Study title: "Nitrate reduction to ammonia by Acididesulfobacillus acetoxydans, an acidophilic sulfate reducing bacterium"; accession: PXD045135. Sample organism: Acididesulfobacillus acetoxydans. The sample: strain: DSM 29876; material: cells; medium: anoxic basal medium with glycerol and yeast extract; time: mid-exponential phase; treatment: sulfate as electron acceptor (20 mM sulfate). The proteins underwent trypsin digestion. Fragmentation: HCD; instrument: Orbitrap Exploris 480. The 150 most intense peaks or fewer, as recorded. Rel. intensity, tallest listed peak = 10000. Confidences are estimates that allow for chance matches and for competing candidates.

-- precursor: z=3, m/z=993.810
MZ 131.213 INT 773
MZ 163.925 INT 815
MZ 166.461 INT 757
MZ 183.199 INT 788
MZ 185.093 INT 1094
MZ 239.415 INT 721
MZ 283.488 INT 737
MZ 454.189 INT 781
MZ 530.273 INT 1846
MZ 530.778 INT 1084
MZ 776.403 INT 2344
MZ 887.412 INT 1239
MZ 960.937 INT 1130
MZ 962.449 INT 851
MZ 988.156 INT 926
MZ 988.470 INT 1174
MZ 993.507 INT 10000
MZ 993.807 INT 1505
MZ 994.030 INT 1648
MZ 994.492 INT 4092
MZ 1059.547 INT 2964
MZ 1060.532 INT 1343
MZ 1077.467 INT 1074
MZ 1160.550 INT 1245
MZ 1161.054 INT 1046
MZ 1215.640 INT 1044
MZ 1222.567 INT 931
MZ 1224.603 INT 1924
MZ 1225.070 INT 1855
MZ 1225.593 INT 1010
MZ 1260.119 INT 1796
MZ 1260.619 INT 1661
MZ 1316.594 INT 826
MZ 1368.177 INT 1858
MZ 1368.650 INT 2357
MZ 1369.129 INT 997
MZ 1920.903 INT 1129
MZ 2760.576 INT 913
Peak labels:
y9 1059.547
y7 776.403
y21^2 1224.603
y9^2 530.273
y22^2 1260.119
y22^2 M+1 1260.619
parent^3 993.807
y20^2 1160.550
b17^2 960.937
b17 1920.903
y9^2 M+1 530.778
y20^2 M+1 1161.054
Top hit: FPSEAQLAFRNMENNGNPWGIGWTSR, about even
Observed mass: 2978.408 Da